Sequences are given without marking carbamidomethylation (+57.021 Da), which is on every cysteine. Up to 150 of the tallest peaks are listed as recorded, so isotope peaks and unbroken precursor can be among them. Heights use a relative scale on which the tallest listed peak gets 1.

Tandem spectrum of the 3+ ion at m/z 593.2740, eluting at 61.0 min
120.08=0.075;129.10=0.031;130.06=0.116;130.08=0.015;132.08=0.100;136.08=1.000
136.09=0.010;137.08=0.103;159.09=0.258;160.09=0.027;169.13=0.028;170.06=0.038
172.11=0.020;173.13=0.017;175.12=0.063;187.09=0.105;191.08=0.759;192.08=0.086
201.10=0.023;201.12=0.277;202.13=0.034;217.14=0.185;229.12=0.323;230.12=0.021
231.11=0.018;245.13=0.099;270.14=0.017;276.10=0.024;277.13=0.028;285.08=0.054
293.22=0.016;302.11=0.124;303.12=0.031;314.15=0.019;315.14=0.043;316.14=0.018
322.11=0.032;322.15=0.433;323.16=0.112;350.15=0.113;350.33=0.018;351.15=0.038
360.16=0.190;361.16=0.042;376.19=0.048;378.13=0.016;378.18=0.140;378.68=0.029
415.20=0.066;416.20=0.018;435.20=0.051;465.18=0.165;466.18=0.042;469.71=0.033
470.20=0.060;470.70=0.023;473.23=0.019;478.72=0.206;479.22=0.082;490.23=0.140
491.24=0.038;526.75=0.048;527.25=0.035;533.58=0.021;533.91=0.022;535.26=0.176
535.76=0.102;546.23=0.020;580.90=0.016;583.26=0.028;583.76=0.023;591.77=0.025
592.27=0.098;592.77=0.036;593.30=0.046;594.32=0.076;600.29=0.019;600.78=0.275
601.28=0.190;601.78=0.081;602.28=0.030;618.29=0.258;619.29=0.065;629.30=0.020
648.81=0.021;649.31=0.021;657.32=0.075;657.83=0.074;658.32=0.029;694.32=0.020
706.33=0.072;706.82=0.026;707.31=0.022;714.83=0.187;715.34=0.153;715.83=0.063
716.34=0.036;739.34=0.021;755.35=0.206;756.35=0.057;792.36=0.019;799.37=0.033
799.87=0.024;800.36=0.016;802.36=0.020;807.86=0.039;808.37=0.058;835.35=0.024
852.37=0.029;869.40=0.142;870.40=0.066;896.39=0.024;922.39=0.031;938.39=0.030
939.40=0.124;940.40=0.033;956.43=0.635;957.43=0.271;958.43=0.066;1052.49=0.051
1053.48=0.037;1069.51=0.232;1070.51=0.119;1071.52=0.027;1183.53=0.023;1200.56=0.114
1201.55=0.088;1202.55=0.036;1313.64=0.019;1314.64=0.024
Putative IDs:
- YWDIMISNHQNSNR, near certain, 99%
Theoretical neutral mass: 1776.8002 Da
Backbone bonds with an ion: 12 of 13
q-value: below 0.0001
From protein: Serum amyloid A-4 protein (SAA4, P35542)
Protein positions: 39-52
Protein's organism: Homo sapiens
Peptide ends: one end was not made by the enzyme
Stretches of unproven order: S12-N13
Assigned peaks: 136.08 (Imm-Y), 137.08 (Imm-Y 13C), 159.09 (Imm-W), 160.09 (Imm-W 13C), 173.13 (int. IS-CO), 175.12 (y1), 201.12 (int. IS), 202.13 (int. IS 13C), 217.14 (int. IM-CO), 229.12 (int. DI), 230.12 (int. DI 13C), 245.13 (int. IM), 302.11 (int. WD), 303.12 (int. WD 13C), 322.15 (a2), 323.16 (a2 13C), 350.15 (b2), 351.15 (b2 13C), 360.16 (int. DIM), 361.16 (int. DIM 13C), 376.19 (y3), 378.18 (y6++), 378.68 (y6++ 13C), 415.20 (int. WDI), 416.20 (int. WDI 13C), 435.20 (y7++), 465.18 (b3), 466.18 (b3 13C), 469.71 (y8-H2O++), 470.20 (y8-NH3++), 470.70 (y8-NH3++ 13C), 478.72 (y8++), 479.22 (y8++ 13C), 490.23 (y4), 491.24 (y4 13C), 526.75 (y9-NH3++), 527.25 (y9-NH3++ 13C), 535.26 (y9++), 535.76 (y9++ 13C), 546.23 (int. WDIM), 600.29 (y5-H2O), 600.78 (y10++), 601.28 (y10++ 13C), 601.78 (y10++ 13C2), 602.28 (y10++ 13C3), 618.29 (y5), 619.29 (y5 13C), 648.81 (y11-NH3++), 649.31 (y11-NH3++ 13C), 657.32 (y11++), 657.83 (y11++ 13C), 658.32 (y11++ 13C2), 714.83 (y12++), 755.35 (y6), 756.35 (y6 13C), 799.37 (y13-NH3++), 799.87 (y13-NH3++ 13C), 800.36 (y13-NH3++ 13C2), 802.36 (b13++), 807.86 (y13++), 852.37 (y7-NH3), 869.40 (y7), 870.40 (y7 13C), 939.40 (y8-NH3), 940.40 (y8-NH3 13C), 956.43 (y8), 957.43 (y8 13C), 958.43 (y8 13C2), 1052.49 (y9-NH3), 1053.48 (y9-NH3 13C), 1069.51 (y9), 1070.51 (y9 13C), 1071.52 (y9 13C2), 1183.53 (y10-NH3), 1200.56 (y10), 1313.64 (y11), 1314.64 (y11 13C)

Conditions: In terms of species, the sample is from Homo sapiens. The study compares the secreted proteome of human bone marrow mesenchymal stromal cells with that of leukocyte- and platelet-rich fibrin, an established growth-factor therapy, in the context of wound healing and regeneration. Conditioned media from three donors per group were analysed by label-free quantitative proteomics, with an additional pooled sample per group. Sample conditions: material: L-PRF conditioned medium; extract: conditioned medium, 3 kDa ultrafiltration. Proteins were subjected to digestion with trypsin. How were the spectra acquired? On LTQ Orbitrap Elite, using HCD.